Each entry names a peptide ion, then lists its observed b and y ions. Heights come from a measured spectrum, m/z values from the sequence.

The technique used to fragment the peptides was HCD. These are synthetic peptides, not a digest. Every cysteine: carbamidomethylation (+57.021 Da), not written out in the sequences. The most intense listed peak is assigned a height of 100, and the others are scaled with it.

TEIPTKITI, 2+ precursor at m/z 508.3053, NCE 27
    mz 132.102 intens 3 = y1
    mz 231.098 intens 100 = b2
    mz 233.150 intens 4 = y2
    mz 336.718 intens 12 = y6^2+
    mz 344.182 intens 11 = b3
    mz 393.260 intens 8 = y7^2+
    mz 474.329 intens 3 = y4
    mz 575.376 intens 3 = y5
    mz 672.429 intens 64 = y6
    mz 783.461 intens 2 = b7
    mz 785.513 intens 13 = y7
    mz 884.509 intens 2 = b8

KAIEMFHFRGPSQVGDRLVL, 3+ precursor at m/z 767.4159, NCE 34
    mz 132.102 intens 8 = y1
    mz 200.139 intens 27 = b2
    mz 231.170 intens 4 = y2
    mz 313.223 intens 21 = b3
    mz 442.266 intens 8 = b4
    mz 500.355 intens 52 = y4
    mz 573.307 intens 6 = b5
    mz 580.805 intens 4 = b9^2+
    mz 648.873 intens 12 = y12^2+
    mz 672.404 intens 15 = y6
    mz 720.375 intens 4 = b6
    mz 722.407 intens 37 = y13^2+
    mz 765.388 intens 8 = b13^2+
    mz 771.472 intens 10 = y7
    mz 790.936 intens 60 = y14^2+
    mz 857.434 intens 8 = b7
    mz 864.471 intens 67 = y15^2+
    mz 899.531 intens 4 = y8
    mz 900.946 intens 4 = b16^2+
    mz 929.991 intens 85 = y16^2+
    mz 994.512 intens 100 = y17^2+
    mz 1051.054 intens 67 = y18^2+
    mz 1083.616 intens 10 = y10
    mz 1086.573 intens 87 = y19^2+
    mz 1140.637 intens 19 = y11

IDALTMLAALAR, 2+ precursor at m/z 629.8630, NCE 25
    mz 175.119 intens 18 = y1
    mz 229.118 intens 50 = b2
    mz 246.156 intens 14 = y2
    mz 300.155 intens 87 = b3
    mz 413.239 intens 16 = b4
    mz 430.277 intens 29 = y4
    mz 501.314 intens 46 = y5
    mz 614.398 intens 51 = y6
    mz 645.328 intens 11 = b6
    mz 745.439 intens 65 = y7
    mz 846.487 intens 100 = y8
    mz 959.571 intens 20 = y9
    mz 1030.608 intens 17 = y10
    mz 1145.635 intens 8 = y11

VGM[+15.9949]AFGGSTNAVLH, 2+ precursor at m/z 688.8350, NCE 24
    mz 156.077 intens 17 = y1
    mz 157.097 intens 2 = b2
    mz 269.161 intens 15 = y2
    mz 304.133 intens 25 = b3
    mz 368.229 intens 5 = y3
    mz 375.170 intens 28 = b4
    mz 439.266 intens 4 = y4
    mz 522.238 intens 34 = b5
    mz 553.309 intens 6 = y5
    mz 579.260 intens 11 = b6
    mz 610.790 intens 24 = y12^2+
    mz 636.281 intens 4 = b7
    mz 639.301 intens 13 = y13^2+
    mz 654.357 intens 8 = y6
    mz 723.313 intens 3 = b8
    mz 741.389 intens 7 = y7
    mz 798.410 intens 24 = y8
    mz 855.432 intens 100 = y9
    mz 1002.500 intens 55 = y10
    mz 1073.537 intens 32 = y11
    mz 1108.509 intens 4 = b12
    mz 1221.593 intens 8 = b13

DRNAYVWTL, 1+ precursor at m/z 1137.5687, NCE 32
    mz 272.135 intens 8 = b2
    mz 386.178 intens 8 = b3
    mz 620.279 intens 7 = b5
    mz 719.347 intens 11 = b6
    mz 905.426 intens 8 = b7
    mz 1006.474 intens 7 = b8
    mz 1022.542 intens 100 = y8

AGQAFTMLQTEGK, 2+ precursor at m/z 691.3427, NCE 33
    mz 129.066 intens 26 = b2
    mz 147.113 intens 5 = y1
    mz 204.134 intens 27 = y2
    mz 257.124 intens 100 = b3
    mz 328.162 intens 40 = b4
    mz 333.177 intens 12 = y3
    mz 434.225 intens 45 = y4
    mz 454.231 intens 2 = y8^2+
    mz 475.230 intens 7 = b5
    mz 562.283 intens 25 = y5
    mz 563.284 intens 5 = y10^2+
    mz 576.278 intens 4 = b6
    mz 675.367 intens 37 = y6
    mz 707.318 intens 2 = b7
    mz 806.408 intens 34 = y7
    mz 820.402 intens 1 = b8
    mz 907.455 intens 70 = y8
    mz 1054.524 intens 60 = y9
    mz 1125.561 intens 39 = y10

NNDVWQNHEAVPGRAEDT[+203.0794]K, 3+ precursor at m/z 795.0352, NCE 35
    mz 147.113 intens 7 = y1
    mz 229.093 intens 44 = b2
    mz 344.120 intens 100 = b3
    mz 443.188 intens 48 = b4
    mz 629.268 intens 9 = b5
    mz 966.933 intens 46 = b17^2+
    mz 1137.471 intens 25 = b9
    mz 1208.508 intens 30 = b10
    mz 1307.576 intens 42 = b11

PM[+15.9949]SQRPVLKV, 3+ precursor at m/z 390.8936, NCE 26
    mz 118.086 intens 66 = y1
    mz 245.095 intens 37 = b2
    mz 246.181 intens 32 = y2
    mz 278.197 intens 3 = y5^2+
    mz 308.647 intens 30 = b5^2+
    mz 332.127 intens 4 = b3
    mz 357.174 intens 6 = b6^2+
    mz 359.265 intens 10 = y3
    mz 406.708 intens 94 = b7^2+
    mz 420.277 intens 5 = y7^2+
    mz 460.186 intens 3 = b4
    mz 463.250 intens 86 = b8^2+
    mz 463.793 intens 57 = y8^2+
    mz 527.297 intens 66 = b9^2+
    mz 537.310 intens 100 = y9^2+
    mz 555.386 intens 16 = y5
    mz 616.287 intens 10 = b5
    mz 812.408 intens 23 = b7
    mz 925.492 intens 33 = b8